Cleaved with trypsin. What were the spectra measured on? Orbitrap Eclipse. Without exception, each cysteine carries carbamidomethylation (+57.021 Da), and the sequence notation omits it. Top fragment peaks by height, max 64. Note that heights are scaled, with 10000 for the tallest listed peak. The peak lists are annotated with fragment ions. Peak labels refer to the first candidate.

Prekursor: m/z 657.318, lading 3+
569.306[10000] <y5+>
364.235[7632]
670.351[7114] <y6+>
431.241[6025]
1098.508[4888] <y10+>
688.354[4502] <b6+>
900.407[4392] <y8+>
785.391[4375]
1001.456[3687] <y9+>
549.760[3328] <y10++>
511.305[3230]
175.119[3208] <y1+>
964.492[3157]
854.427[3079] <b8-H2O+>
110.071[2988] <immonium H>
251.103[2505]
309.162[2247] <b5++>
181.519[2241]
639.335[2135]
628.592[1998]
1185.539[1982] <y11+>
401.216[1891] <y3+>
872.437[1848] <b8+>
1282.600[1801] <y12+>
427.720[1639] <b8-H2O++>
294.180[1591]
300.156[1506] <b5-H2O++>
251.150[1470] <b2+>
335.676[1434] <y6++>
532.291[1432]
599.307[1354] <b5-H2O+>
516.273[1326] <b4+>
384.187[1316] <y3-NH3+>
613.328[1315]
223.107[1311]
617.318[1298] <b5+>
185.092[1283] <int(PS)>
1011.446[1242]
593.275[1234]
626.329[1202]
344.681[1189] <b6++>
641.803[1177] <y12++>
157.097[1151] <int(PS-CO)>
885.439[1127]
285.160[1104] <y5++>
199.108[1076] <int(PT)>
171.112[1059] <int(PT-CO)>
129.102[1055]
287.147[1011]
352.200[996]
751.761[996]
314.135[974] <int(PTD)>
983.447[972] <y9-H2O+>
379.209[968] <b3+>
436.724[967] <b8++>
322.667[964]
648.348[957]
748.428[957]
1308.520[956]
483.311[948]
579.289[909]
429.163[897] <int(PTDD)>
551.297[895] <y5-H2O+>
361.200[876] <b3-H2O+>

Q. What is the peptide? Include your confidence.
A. HLQHTAPSPTDDTPAPER
Estimated probability: 99%

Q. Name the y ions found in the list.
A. y1, y3, y5, y6, y8, y9, y10, y11 and y12.

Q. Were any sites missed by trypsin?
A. It has none.

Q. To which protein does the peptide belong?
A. Transmembrane protein (TGME49_241240, S8GFM4), residues 266 to 283.